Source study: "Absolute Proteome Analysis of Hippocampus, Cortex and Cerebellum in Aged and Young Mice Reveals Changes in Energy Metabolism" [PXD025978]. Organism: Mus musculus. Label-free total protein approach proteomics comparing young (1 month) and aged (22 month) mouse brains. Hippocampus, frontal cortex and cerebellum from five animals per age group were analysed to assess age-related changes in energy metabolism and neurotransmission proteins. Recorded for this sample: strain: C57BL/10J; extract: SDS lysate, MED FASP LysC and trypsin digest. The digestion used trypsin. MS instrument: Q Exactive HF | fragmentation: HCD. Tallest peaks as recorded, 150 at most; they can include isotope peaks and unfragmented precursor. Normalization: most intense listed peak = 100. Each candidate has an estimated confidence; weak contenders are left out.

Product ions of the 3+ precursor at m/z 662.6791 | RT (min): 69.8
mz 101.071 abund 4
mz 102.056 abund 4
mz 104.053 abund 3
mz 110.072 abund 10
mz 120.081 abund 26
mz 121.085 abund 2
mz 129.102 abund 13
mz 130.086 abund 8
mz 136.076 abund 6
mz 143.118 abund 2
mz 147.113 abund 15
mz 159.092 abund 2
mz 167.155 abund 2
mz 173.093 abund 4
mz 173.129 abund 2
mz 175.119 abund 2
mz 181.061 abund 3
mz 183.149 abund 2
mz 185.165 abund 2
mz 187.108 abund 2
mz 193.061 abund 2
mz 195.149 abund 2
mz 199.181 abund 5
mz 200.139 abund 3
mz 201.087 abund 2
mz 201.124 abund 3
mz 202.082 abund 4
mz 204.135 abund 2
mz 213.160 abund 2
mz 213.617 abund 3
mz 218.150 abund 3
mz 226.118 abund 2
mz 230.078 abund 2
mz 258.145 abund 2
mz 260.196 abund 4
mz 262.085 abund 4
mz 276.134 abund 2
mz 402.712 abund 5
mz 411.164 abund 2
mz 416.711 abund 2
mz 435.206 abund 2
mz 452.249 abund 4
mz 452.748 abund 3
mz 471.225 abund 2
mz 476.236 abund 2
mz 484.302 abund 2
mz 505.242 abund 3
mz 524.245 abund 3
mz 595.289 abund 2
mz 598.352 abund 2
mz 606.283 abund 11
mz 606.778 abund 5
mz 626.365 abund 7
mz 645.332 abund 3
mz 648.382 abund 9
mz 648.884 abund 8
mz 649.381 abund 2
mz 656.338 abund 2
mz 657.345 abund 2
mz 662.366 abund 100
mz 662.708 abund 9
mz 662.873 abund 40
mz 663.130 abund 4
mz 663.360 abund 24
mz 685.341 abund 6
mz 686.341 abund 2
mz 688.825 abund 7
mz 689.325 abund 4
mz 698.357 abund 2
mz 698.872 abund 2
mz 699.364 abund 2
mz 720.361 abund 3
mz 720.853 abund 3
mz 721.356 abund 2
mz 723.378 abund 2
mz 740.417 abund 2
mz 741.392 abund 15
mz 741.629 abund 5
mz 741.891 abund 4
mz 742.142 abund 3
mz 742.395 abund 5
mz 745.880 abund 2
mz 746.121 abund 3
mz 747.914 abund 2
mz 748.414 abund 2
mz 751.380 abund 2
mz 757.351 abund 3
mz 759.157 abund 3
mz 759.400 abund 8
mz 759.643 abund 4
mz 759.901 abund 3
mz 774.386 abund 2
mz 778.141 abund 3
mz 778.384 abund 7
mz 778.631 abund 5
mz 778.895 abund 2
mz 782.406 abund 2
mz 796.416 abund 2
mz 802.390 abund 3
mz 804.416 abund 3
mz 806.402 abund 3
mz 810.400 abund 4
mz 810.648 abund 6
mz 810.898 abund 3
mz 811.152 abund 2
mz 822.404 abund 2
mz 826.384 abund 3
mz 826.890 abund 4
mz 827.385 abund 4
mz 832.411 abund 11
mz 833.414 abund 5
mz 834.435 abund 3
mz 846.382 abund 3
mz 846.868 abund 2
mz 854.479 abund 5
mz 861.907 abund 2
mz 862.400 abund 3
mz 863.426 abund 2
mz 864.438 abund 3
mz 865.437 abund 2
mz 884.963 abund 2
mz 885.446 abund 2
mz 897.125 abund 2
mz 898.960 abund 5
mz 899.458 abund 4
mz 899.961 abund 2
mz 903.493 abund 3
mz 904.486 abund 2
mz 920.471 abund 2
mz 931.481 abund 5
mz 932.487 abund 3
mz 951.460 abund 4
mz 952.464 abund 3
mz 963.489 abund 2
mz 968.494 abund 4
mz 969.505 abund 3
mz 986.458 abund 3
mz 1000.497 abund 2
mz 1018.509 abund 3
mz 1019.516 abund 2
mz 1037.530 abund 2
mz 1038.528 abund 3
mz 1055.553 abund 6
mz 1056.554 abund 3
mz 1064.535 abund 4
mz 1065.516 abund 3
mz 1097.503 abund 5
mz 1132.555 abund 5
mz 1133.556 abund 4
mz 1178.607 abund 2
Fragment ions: 147.113 is y1+ +K; 218.150 is y2+ +A; 626.365 is y6+; 741.392 is y7+ +D; 854.479 is y8+ +I; 1055.553 is y10+ +SN; 685.341 is b6+; 832.411 is b7+ +F; 416.711 is b7++; 931.481 is b8+ +V; 1018.509 is b9+ +S; 1132.555 is b10+ +N; 920.471 is b17++; 129.102 is y1-H2O+; 130.086 is y1-NH3+; 200.139 is y2-H2O+; 201.124 is y2-NH3+; 723.378 is y7-H2O+; 1037.530 is y10-H2O+; 1038.528 is y10-NH3+; 751.380 is y13-H2O++; 1000.497 is b9-H2O+; 657.345 is a6+; 804.416 is a7+; 411.164 is int DGTH; 110.072 is Imm-H; 120.081 is Imm-F; 159.092 is Imm-W; 121.085 is Imm-F isotope; 686.341 is b6+ isotope; 833.414 is b7+ isotope; 932.487 is b8+ isotope; 1019.516 is b9+ isotope; 1056.554 is y10+ isotope; 1133.556 is b10+ isotope
Best hit: GGPRVW[+31.9898]FVSNIDGTHIAK, probability 80%
Measured neutral mass: 1985.015 Da